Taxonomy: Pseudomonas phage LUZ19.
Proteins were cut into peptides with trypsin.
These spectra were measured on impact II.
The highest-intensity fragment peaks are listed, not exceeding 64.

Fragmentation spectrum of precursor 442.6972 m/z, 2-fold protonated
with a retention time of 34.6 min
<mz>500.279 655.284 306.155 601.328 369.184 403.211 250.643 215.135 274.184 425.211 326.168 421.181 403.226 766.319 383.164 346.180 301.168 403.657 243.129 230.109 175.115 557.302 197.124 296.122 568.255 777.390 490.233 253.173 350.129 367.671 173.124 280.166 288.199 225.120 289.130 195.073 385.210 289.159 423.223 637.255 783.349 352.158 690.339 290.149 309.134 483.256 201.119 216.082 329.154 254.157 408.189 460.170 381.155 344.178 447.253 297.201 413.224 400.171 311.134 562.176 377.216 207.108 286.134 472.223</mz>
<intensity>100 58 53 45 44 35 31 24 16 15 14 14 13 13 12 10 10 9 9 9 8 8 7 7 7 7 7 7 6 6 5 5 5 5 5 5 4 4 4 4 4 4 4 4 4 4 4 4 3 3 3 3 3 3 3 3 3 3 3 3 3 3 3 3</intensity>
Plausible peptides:
  TQSFDMR: 99%
Formula: C36H57N11O13S; Theoretical neutral mass: 883.3858 Da; Intensity explained: 23%; Bond coverage: 5 of 6; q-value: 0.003; Protein's organism: Pseudomonas phage; Precursor neutral mass: 883.380 Da; Order not fixed by the main ion series: M6-R7
Peak identities: y2-NH3 (289.130); y2 (306.155); y6-H2O 2+ (383.164); y3 (421.181); y4 (568.255); y5 (655.284); y6-NH3 (766.319); y6 (783.349)